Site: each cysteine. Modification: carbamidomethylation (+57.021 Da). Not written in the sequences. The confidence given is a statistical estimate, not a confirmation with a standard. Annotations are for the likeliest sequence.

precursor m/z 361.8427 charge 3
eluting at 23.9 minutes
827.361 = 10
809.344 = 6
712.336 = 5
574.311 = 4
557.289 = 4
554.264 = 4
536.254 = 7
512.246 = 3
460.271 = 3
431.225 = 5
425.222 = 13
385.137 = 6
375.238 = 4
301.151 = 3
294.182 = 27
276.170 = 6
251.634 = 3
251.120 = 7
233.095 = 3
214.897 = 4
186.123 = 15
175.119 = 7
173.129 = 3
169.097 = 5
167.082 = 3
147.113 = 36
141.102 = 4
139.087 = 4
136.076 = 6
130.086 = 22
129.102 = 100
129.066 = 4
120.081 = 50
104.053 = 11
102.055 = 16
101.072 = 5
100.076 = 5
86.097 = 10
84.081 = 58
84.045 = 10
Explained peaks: E-H2O immonium at 84.045 | K-NH3 immonium at 84.081 | a2+ at 101.072 | E immonium at 102.055 | M immonium at 104.053 | b3-H2O++ at 120.081 | b2+ at 129.066 | y1-H2O+ at 129.102 | y1-NH3+ at 130.086 | y1+ at 147.113 | GK internal at 186.123 | y2-H2O+ at 276.170 | y2+ at 294.182 | GKD internal at 301.151 | y3+ at 425.222 | b6-H2O+ at 512.246 | y4-H2O+ at 536.254 | y4+ at 554.264 | y6+ at 712.336 | y7-H2O+ at 809.344 | y7+ at 827.361
Putative IDs:
- AGKDGTEMFK (confidence 0.99)
PTMs: none
Calculated mass: 1082.5066 Da
Mass error: -0.3 ppm
Protein: Cystatin domain-containing protein (DPMN_051146, A0A9D4CI23)
Residues: 34-43
Organism: Dreissena polymorpha
Stretches of unproven order: A1-G2, G5-T6

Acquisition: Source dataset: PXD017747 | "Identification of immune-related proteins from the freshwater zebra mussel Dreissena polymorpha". Material from Dreissena polymorpha was analysed. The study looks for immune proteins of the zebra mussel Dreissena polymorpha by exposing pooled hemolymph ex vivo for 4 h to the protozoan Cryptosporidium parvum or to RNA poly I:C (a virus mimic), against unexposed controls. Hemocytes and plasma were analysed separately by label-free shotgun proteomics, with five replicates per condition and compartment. enzyme=trypsin. Source instrument: Q Exactive HF.